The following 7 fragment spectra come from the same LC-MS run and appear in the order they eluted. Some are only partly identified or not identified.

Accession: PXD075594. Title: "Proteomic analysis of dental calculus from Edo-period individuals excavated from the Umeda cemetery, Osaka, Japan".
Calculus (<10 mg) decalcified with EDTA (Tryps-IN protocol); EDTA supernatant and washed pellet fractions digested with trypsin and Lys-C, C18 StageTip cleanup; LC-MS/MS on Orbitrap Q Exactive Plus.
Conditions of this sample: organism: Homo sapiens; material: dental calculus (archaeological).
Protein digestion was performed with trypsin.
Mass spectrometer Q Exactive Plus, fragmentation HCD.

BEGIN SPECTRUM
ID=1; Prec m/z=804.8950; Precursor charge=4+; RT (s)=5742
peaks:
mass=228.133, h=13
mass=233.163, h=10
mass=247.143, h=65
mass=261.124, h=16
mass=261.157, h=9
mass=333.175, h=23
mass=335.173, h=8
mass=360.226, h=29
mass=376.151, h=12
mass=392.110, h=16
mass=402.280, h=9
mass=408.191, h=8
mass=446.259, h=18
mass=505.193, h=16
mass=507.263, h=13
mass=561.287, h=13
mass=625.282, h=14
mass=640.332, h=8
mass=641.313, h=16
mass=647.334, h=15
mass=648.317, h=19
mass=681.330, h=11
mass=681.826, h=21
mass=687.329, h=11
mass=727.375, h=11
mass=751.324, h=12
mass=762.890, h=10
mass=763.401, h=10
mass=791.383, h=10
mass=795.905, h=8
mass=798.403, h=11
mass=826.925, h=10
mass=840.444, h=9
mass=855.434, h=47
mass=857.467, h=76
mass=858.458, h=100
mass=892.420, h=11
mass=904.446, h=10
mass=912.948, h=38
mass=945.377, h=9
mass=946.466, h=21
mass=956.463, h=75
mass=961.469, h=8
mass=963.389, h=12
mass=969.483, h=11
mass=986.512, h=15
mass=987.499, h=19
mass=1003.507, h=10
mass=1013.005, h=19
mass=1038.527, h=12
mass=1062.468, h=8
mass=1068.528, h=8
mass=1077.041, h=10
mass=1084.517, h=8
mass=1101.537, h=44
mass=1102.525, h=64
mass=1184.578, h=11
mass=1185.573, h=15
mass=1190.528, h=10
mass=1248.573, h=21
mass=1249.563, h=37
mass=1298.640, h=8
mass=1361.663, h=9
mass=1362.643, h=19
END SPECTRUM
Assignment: GFADAESDGIVQISN[Deamidated]GGAAYWSGSSRLDRVK isolated at M+2
Conf.: 90%
Fragment ions: 402.280 = y3, 727.375 = y12++, 762.890 = y13++, 826.925 = y15++, 855.434 = y16++, 912.948 = y17++, 956.463 = y18++, 1013.005 = y19++, 1062.468 = b11, 1068.528 = y20-NH3++, 1077.041 = y20++, 1190.528 = b12

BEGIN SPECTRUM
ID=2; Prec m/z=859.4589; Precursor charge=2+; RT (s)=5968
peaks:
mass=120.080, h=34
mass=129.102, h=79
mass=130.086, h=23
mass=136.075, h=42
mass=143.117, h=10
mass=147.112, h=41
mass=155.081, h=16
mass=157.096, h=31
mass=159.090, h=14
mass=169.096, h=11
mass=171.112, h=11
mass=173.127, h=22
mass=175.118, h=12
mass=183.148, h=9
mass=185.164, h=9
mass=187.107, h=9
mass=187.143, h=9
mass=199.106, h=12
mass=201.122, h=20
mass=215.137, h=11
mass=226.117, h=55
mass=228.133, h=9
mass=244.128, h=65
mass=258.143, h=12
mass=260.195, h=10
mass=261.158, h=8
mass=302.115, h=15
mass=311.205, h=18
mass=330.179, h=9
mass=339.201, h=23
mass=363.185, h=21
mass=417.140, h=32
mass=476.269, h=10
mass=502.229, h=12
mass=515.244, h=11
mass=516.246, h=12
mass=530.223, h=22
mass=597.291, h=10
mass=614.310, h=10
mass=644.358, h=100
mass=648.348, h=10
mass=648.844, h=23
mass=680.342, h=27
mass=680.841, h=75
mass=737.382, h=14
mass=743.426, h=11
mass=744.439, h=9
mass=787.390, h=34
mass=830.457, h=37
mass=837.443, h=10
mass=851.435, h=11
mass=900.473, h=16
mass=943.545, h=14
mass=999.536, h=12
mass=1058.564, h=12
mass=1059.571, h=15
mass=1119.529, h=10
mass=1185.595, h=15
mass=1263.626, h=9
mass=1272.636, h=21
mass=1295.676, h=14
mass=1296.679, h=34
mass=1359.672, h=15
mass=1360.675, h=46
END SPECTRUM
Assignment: GVSLPGM[Oxidation]DISVPALSEK isolated at M+2
Conf.: 55%
Not ruled out: GVSLP[Oxidation]GMDISVPALSEK isolated at M+2 35%
Fragment ions, assuming the first: 129.102 = a2, 130.086 = y1-NH3, 147.112 = y1, 155.081 = int. PG, 157.096 = b2, 169.096 = int. PA, 173.127 = int. SL-CO, 187.107 = int. VS, 201.122 = int. SL, 226.117 = b3-H2O, 244.128 = b3, 258.143 = y2-H2O, 302.115 = int. PGM[Oxidation], 339.201 = b4-H2O, 363.185 = y3, 417.140 = int. PGM[Oxidation]D, 476.269 = y4, 530.223 = int. PGM[Oxidation]DI, 644.358 = y6, 680.342 = y13++, 680.841 = y13++ isotope, 743.426 = y7, 830.457 = y8, 943.545 = y9, 1058.564 = y10, 1059.571 = y10 isotope, 1295.676 = y13-CH4SO, 1296.679 = y13-CH4SO isotope, 1359.672 = y13, 1360.675 = y13 isotope

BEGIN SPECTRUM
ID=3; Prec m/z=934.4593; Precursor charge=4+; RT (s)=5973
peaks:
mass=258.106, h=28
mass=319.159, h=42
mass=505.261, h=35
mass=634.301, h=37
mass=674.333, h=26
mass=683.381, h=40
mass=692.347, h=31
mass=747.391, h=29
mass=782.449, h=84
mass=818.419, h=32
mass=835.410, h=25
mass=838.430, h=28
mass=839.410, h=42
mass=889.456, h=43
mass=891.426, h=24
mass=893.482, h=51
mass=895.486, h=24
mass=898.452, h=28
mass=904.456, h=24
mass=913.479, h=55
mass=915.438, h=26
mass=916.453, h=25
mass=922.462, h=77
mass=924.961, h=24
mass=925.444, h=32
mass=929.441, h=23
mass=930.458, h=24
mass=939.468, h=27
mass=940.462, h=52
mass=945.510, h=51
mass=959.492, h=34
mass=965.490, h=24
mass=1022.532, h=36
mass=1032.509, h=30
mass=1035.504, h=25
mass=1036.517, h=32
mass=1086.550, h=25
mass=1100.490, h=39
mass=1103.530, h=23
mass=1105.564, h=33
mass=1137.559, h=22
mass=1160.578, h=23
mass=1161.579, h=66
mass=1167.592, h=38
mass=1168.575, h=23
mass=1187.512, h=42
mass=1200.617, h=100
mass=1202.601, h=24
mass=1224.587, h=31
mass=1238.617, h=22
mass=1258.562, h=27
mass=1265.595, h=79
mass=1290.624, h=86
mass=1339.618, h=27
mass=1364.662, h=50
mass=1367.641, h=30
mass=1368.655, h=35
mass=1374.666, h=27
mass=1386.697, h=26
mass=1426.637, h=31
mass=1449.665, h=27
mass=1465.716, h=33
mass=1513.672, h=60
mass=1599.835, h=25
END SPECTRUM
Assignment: AADGRVLVYTDEPLVSKDIETDSASC[Carbamidomethyl]TFDSQ[Deamidated]LTK isolated at M+2
Conf.: 90%
Fragment ions: 258.106 = b3, 674.333 = y6-H2O, 683.381 = b7, 692.347 = y6, 782.449 = b8, 835.410 = b16-NH3++, 839.410 = y7, 922.462 = y8-H2O, 929.441 = prec-H2O++++, 940.462 = y8, 945.510 = b9, 965.490 = b18++, 1086.550 = b20++, 1100.490 = y9, 1161.579 = b11, 1187.512 = y10, 1258.562 = y11, 1290.624 = b12, 1599.835 = b15

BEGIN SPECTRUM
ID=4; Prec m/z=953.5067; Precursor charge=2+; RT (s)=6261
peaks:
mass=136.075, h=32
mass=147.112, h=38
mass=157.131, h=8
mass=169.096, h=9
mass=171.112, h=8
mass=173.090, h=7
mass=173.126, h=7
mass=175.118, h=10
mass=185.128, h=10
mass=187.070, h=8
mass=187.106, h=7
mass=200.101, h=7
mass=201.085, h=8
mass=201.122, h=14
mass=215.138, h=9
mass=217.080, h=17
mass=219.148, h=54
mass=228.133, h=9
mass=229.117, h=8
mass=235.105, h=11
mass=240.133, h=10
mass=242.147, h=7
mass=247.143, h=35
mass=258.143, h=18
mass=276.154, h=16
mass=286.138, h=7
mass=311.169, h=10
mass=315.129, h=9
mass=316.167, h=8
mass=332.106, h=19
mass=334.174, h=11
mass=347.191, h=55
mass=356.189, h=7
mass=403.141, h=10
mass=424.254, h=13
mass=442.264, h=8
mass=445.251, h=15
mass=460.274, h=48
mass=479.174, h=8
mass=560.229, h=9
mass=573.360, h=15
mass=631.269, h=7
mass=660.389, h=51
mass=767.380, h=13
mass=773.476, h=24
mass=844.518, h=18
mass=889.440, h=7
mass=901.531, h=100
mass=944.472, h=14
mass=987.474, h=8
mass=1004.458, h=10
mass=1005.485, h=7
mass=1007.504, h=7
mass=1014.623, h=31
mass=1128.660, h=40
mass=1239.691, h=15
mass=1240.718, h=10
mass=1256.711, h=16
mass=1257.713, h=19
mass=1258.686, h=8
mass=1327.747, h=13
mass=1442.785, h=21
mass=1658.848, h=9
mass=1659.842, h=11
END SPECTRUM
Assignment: VFSEN[Deamidated]AQNLGAISIIAEK isolated at M+1
Conf.: 90%
Fragment ions: 147.112 = y1, 157.131 = int. AI-CO, 171.112 = int. LG, 173.090 = int. AE-CO, 173.126 = int. IS-CO, 185.128 = int. AI, 187.070 = int. N[Deamidated]A, 200.101 = int. AQ, 201.085 = int. AE, 201.122 = int. IS, 217.080 = int. SE, 219.148 = a2, 228.133 = int. NL, 235.105 = int. FS, 242.147 = int. LGA, 247.143 = b2, 258.143 = y2-H2O, 276.154 = y2, 315.129 = int. N[Deamidated]AQ, 316.167 = b3-H2O, 332.106 = int. SEN[Deamidated], 334.174 = b3, 347.191 = y3, 356.189 = int. QNL, 403.141 = int. SEN[Deamidated]A, 442.264 = y4-H2O, 460.274 = y4, 479.174 = int. FSEN[Deamidated], 560.229 = b5-H2O, 573.360 = y5, 631.269 = b6-H2O, 660.389 = y6, 773.476 = y7, 844.518 = y8, 901.531 = y9, 944.472 = prec-NH3++, 1004.458 = b9, 1014.623 = y10, 1128.660 = y11, 1239.691 = y12-NH3, 1256.711 = y12, 1257.713 = y12 isotope, 1327.747 = y13, 1442.785 = y14, 1658.848 = y16, 1659.842 = y16 isotope

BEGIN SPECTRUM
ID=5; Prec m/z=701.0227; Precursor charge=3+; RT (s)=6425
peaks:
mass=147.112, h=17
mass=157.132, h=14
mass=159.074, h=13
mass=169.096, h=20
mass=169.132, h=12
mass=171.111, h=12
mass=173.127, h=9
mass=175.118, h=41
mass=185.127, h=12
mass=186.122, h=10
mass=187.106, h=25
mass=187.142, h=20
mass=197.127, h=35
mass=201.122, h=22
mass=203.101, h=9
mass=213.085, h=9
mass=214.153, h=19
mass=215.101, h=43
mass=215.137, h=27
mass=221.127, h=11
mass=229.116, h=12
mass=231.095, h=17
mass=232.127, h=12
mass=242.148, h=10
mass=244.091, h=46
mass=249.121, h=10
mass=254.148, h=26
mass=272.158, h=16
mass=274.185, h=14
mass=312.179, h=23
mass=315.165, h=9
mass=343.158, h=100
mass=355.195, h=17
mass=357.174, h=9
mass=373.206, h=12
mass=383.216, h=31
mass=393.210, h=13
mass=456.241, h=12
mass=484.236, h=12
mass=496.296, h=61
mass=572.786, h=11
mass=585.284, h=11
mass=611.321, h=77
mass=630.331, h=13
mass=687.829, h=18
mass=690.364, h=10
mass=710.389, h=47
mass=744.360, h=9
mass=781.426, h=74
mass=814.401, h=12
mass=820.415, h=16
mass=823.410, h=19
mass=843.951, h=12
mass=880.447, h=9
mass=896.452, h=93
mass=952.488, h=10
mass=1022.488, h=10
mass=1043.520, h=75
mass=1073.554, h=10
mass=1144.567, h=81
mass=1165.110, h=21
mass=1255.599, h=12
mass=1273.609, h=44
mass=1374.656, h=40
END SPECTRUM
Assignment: VN[Deamidated]QIGTLTETFDAVDLAHR
Conf.: 98%
Fragment ions: 157.132 = int. LA-CO, 159.074 = int. GT, 171.111 = int. IG, 175.118 = y1, 185.127 = int. LA, 187.106 = a2, 187.142 = int. TL-CO, 197.127 = int. TL-H2O, 201.122 = int. DL-CO, 203.101 = int. TE-CO, 213.085 = int. TE-H2O, 214.153 = int. QI-CO, 215.101 = b2, 215.137 = int. TL, 221.127 = int. TF-CO, 229.116 = int. DL, 231.095 = int. TE, 242.148 = int. QI, 244.091 = int. N[Deamidated]Q, 249.121 = int. TF, 254.148 = int. IGT-H2O, 272.158 = int. IGT, 312.179 = y2, 315.165 = a3, 343.158 = b3, 357.174 = int. N[Deamidated]QI, 373.206 = int. GTLT, 383.216 = y3, 456.241 = b4, 496.296 = y4, 572.786 = y10++, 611.321 = y5, 687.829 = y12++, 710.389 = y6, 781.426 = y7, 814.401 = y15-H2O++, 823.410 = y15++, 896.452 = y8, 1043.520 = y9, 1144.567 = y10, 1255.599 = y11-H2O, 1273.609 = y11, 1374.656 = y12

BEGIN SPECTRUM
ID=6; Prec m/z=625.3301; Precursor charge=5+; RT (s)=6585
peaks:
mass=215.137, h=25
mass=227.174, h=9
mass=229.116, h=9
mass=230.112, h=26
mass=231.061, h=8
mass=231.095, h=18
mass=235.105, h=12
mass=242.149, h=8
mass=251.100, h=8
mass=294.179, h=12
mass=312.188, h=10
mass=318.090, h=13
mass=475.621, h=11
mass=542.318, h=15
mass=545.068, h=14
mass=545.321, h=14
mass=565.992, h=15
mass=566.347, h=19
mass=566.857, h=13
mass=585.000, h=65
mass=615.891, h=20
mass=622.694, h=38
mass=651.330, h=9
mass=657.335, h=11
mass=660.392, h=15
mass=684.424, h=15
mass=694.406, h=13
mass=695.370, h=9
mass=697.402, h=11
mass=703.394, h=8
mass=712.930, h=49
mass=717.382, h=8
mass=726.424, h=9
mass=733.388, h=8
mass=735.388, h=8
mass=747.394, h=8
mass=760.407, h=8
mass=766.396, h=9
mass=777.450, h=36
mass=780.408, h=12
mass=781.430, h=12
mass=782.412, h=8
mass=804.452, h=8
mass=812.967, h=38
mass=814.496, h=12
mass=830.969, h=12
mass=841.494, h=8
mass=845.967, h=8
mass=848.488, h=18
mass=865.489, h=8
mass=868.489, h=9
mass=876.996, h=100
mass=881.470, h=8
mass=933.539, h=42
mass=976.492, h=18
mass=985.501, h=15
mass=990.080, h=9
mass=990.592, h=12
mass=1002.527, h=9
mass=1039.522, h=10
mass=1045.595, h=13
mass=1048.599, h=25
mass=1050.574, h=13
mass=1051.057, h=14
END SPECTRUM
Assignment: TQYSFSDDPTLLGAAEGHVLHVRQLLPR isolated at M+2
Conf.: 85%
Fragment ions: 215.137 = int. TL, 227.174 = int. LL, 230.112 = b2, 231.061 = int. DD, 235.105 = int. SF, 242.149 = int. QL, 251.100 = int. YS, 294.179 = int. PTL-H2O, 312.188 = int. PTL, 318.090 = int. SDD, 475.621 = y12+++, 542.318 = y14+++, 565.992 = y15+++, 585.000 = y16+++, 615.891 = y10++, 622.694 = y17+++, 660.392 = y18+++, 684.424 = y11++, 712.930 = y12++, 726.424 = y20+++, 777.450 = y13++, 804.452 = y14-NH3++, 812.967 = y14++, 848.488 = y15++, 868.489 = y16-NH3++, 876.996 = y16++, 933.539 = y17++, 990.080 = y18++

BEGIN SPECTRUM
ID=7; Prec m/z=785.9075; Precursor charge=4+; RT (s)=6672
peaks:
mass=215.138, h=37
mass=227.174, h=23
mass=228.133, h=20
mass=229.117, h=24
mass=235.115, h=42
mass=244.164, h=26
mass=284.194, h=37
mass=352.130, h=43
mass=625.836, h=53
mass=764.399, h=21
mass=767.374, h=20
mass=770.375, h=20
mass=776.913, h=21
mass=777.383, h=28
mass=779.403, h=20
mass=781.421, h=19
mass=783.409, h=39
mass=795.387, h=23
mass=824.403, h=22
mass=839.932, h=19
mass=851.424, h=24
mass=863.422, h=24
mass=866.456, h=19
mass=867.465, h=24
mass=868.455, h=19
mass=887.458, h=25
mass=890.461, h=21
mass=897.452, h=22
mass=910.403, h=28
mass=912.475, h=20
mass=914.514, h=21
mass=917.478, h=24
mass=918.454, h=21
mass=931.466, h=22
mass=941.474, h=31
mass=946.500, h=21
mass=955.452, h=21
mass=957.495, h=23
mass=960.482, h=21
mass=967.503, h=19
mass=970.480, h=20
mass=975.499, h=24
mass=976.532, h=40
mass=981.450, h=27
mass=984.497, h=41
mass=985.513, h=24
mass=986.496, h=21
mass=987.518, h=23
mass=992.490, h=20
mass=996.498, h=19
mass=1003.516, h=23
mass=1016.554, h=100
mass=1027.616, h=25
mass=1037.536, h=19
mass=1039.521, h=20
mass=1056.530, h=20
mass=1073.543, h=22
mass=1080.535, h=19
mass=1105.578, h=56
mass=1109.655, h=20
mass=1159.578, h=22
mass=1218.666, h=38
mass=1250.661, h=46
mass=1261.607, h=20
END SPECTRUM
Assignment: GILAYSEEPLVSSDIVTDPHPSIVDSGLTK isolated at M+1
Conf.: 90%
Fragment ions: 284.194 = b3, 625.836 = y12++, 783.409 = y15++, 839.932 = y16++, 863.422 = b8, 897.452 = y17++, 975.499 = y19-H2O++, 984.497 = y19++, 1016.554 = y10, 1073.543 = b10, 1250.661 = y12